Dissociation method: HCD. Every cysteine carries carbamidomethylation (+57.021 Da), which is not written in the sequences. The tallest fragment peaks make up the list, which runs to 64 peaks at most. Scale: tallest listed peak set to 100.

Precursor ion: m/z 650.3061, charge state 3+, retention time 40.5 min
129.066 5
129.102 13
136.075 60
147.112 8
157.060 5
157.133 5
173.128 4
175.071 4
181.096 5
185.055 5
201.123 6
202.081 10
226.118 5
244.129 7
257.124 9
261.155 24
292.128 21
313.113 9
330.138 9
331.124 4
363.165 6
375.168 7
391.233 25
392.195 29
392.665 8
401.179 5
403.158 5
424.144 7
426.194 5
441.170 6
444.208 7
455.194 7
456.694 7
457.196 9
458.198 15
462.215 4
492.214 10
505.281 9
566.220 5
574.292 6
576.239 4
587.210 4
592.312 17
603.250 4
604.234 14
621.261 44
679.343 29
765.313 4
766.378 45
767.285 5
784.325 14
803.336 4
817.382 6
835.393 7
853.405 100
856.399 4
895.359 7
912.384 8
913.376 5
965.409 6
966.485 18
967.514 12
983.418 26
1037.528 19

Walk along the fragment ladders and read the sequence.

The precursor at m/z 650.3061 with charge 3+ has a neutral mass of 1947.896 Da.

Reading the y ions from the C-terminus, with water plus a proton (19.018) as the start:
y1 147.112: +128.094 = K
y2 261.155: +114.043 = N
y3 392.195: +131.040 = M
y4 505.281: +113.086 = L/I
y5 592.312: +87.031 = S
y6 679.343: +87.031 = S
y7 766.378: +87.035 = S
y8 853.405: +87.027 = S
y9 966.485: +113.080 = L/I
y10 1037.528: +71.043 = A
From the end of the y ladder to the whole peptide (MH+): 911.38 = a stretch of undetermined residues

b series, read from the N-terminus, starting from a proton (1.007):
b2 202.081: +201.074 = a gap, perhaps N + S
b3 330.138: +128.057 = Q
b4 458.198: +128.060 = Q
b5 621.261: +163.063 = Y
b6 784.325: +163.064 = Y
b7 912.384: +128.059 = Q
b8 983.418: +71.034 = A

From these steps alone: <201.074>QQYYQALSSSSLMNK. Any L could be I.

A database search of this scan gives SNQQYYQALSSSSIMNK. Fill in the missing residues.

- SN: calculated 201.075, observed 201.074
Whole peptide: calculated 1947.900 Da, measured 1947.896.

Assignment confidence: 0.99
Fragment ions:
y1 +K 147.112
y2 +N 261.155
y3 +M 392.195
y4 +I 505.281
y5 +S 592.312
y6 +S 679.343
y7 +S 766.378
y8 +S 853.405
y9 +L 966.485
y10 +A 1037.528
b2 +SN 202.081
b3 +Q 330.138
b4 +Q 458.198
b5 +Y 621.261
b6 +Y 784.325
b7 +Q 912.384
b8 +A 983.418
y1-H2O 129.102
y2-NH3 244.129
y3-NH3 375.168
y8-H2O 835.393
b2-NH3 185.055
b3-NH3 313.113
b4-NH3 441.170
b5-H2O 603.250
b5-NH3 604.234
b7-NH3 895.359
b8-H2O 965.409
internal SS-H2O 157.060
internal LS-CO 173.128
internal SS 175.071
internal LS 201.123
internal QQ 257.124
internal QY 292.128
internal YQA 363.165
internal QYY 455.194
Imm-Y 136.075